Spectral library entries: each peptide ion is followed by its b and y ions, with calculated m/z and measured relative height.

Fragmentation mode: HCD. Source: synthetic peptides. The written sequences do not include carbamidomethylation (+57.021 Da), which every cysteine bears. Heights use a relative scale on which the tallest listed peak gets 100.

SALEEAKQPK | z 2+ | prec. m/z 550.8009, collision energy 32
147.11 16 y1
159.08 38 b2
244.17 49 y2
272.16 31 b3
372.22 11 y3
401.20 7 b4
415.22 19 y7(2+)
471.77 100 y8(2+)
500.32 12 y4
507.28 24 y9(2+)
530.25 6 b5
571.36 29 y5
601.28 4 b6
700.40 56 y6
729.38 5 b7
829.44 74 y7
857.44 24 b8
942.53 26 y8

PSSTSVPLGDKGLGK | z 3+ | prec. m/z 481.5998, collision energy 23
147.11 2 y1
185.09 13 b2
204.13 2 y2
251.67 3 y5(2+)
272.12 3 b3
337.70 4 y7(2+)
373.17 3 b4
374.24 3 y4
394.24 1 y8(2+)
442.76 100 y9(2+)
460.20 14 b5
492.30 4 y10(2+)
502.33 3 y5
535.81 6 y11(2+)
559.27 24 b6
586.34 7 y12(2+)
617.36 3 y6
629.85 38 y13(2+)
673.37 45 y14(2+)
674.38 36 y7
787.47 13 y8
884.52 40 y9
941.46 1 b10
983.59 1 y10
1070.62 1 y11

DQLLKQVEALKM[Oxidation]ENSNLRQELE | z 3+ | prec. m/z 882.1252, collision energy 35
148.06 16 y1
244.09 100 b2
261.14 10 y2
357.18 58 b3
413.25 3 b7(2+)
470.26 12 b4
513.28 2 b9(2+)
598.36 4 b5
674.35 13 y5
707.39 3 b12(2+)
726.41 8 b6
753.86 4 y12(2+)
787.43 4 y6
810.41 5 y13(2+)
825.48 6 b7
901.47 8 y7
988.51 9 y8
1024.01 4 y17(2+)
1088.06 7 y18(2+)
1102.55 12 y9
1138.65 7 b10
1231.59 13 y10
1378.63 5 y11

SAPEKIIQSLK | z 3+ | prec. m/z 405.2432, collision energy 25
147.11 5 y1
159.08 20 b2
260.20 2 y2
294.69 1 y5(2+)
347.23 3 y3
351.23 1 y6(2+)
370.22 1 b7(2+)
415.28 5 y7(2+)
475.29 4 y4
479.80 5 y8(2+)
528.33 100 y9(2+)
563.85 2 y10(2+)
588.37 7 y5
626.35 1 b6
701.46 8 y6
739.43 1 b7
829.55 10 y7
958.59 4 y8

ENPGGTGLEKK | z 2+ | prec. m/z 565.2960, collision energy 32
147.11 13 y1
244.09 20 b2
275.21 8 y2
404.25 2 y3
443.75 100 y9(2+)
500.77 4 y10(2+)
574.36 5 y5
675.40 3 y6
732.43 9 y7
789.45 20 y8
886.50 55 y9